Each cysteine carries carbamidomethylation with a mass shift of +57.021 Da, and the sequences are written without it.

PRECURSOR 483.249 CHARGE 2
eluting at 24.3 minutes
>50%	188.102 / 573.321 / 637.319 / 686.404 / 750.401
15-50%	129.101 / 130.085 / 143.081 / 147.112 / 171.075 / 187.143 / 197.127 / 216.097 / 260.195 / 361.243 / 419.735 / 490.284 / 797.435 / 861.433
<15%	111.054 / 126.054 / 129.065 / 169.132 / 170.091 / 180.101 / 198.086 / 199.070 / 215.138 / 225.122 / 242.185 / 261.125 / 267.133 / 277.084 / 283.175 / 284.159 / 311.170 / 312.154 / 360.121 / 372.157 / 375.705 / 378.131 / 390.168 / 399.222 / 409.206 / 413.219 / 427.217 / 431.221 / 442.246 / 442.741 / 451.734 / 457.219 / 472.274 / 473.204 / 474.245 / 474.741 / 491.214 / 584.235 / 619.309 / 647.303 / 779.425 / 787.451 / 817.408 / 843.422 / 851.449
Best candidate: NTLM(ox)ETLK, 99%
Elemental formula: C40H72N10O15S; Calculated monoisotopic mass: 964.4899 Da; From protein: Thioesterase superfamily protein (Fjoh_4719, A5FAP6); Neutral mass: 964.483 Da
Marked peaks: y_1-H2O+ at 129.101, y_1-NH3+ at 130.085, y_1+ at 147.112, int(TL-CO) at 187.143, a_2+ at 188.102, int(TL-H2O) at 197.127, b_2-H2O+ at 198.086, b_2-NH3+ at 199.070, int(TL) at 215.138, b_2+ at 216.097, y_2-H2O+ at 242.185, y_2+ at 260.195, int(LM(ox)) at 261.125, int(M(ox)E) at 277.084, b_3-H2O+ at 311.170, b_3-NH3+ at 312.154, int(M(ox)ET-H2O) at 360.121, y_3+ at 361.243, int(LM(ox)E-H2O) at 372.157, y_6++ at 375.705, int(M(ox)ET) at 378.131, int(LM(ox)E) at 390.168, y_4-H2O+ at 472.274, precursor-H2O++ at 474.245, precursor-NH3++ at 474.741, y_4+ at 490.284, int(TLM(ox)E) at 491.214, y_5-CH4SO+ at 573.321, y_5-H2O+ at 619.309, y_5+ at 637.319, y_6-CH4SO+ at 686.404, y_6+ at 750.401, y_7-CH4SO+ at 787.451, y_7+ at 851.449

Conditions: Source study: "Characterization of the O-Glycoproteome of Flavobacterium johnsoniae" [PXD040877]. The sample originates from Flavobacterium johnsoniae UW101. Recorded for this sample: strain: UW101; material: soluble fraction; extract: SDS-PAGE gel bands, trypsin digest. Proteolytic enzyme: trypsin. The mass spectrometer was Orbitrap Fusion Lumos.